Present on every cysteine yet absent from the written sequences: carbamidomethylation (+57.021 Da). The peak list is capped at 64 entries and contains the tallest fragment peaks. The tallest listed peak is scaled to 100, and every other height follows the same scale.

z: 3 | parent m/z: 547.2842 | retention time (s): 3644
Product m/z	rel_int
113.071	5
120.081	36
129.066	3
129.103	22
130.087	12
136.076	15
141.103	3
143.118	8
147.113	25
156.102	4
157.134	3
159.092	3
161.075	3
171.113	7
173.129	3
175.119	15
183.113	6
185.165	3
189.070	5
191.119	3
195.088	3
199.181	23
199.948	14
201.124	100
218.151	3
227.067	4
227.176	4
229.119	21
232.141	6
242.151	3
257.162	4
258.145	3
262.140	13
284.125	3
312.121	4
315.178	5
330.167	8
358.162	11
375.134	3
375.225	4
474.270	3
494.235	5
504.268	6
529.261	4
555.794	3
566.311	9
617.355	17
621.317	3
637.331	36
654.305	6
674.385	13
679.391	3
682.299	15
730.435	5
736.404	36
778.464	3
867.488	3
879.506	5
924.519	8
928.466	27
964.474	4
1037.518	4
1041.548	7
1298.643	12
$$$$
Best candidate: DILGMGEGHIIELDK
Confidence: firm
Next best: none
Mods: none; Precursor error: +1.3 ppm; Explained intensity: 41%; Cleavages seen: 12 of 14; Protein: Flagellar motor switch protein FliN (fliN, A0A0B7H0B5); Position in protein: 319-333; Order not fixed by the main ion series: D1-I2, G6-E7
Peak annotations: y1-H2O = 129.10, y1-NH3 = 130.09, y1 = 147.11, a2 = 201.12, b2 = 229.12, y2 = 262.14, int. ELD = 358.16, int. GMGE = 375.13, y3 = 375.23, y4 = 504.27, y10^2+ = 555.79, y5 = 617.36, y11^2+ = 621.32, y6 = 730.44, y7 = 867.49, y8 = 924.52, y12 = 1298.64

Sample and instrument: Experimental condition: organism: Treponema phagedenis; material: cell pellet. The protease used was trypsin. MS used: Q Exactive.